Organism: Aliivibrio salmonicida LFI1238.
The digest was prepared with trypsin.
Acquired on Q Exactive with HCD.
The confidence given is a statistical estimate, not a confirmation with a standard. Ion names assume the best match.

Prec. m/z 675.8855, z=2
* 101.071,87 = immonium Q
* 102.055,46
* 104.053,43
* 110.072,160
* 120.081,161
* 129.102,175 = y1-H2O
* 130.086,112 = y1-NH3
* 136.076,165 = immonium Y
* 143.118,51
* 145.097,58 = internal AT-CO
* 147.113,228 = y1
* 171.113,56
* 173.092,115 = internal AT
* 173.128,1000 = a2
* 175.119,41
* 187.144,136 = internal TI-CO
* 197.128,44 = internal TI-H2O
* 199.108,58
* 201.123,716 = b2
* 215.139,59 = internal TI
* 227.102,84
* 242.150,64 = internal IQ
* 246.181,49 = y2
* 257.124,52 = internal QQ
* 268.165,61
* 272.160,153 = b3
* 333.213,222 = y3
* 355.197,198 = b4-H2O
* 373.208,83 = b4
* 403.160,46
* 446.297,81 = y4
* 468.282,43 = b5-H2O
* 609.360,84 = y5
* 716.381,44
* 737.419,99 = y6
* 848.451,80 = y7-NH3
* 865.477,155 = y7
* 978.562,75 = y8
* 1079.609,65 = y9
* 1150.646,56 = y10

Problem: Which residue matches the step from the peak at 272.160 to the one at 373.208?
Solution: The gap comes to 101.048. The residue that fits is threonine (T), residue mass 101.048.

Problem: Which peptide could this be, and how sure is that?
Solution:
* SLATIQQYISVK, firm

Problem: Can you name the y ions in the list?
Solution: y1, y2, y3, y4, y5, y6, y7, y8, y9 and y10.

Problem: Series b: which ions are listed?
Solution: b2, b3 and b4.

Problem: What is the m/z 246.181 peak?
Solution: That peak, m/z 246.181, is y2: the last 2 residues (VK), charge 1+.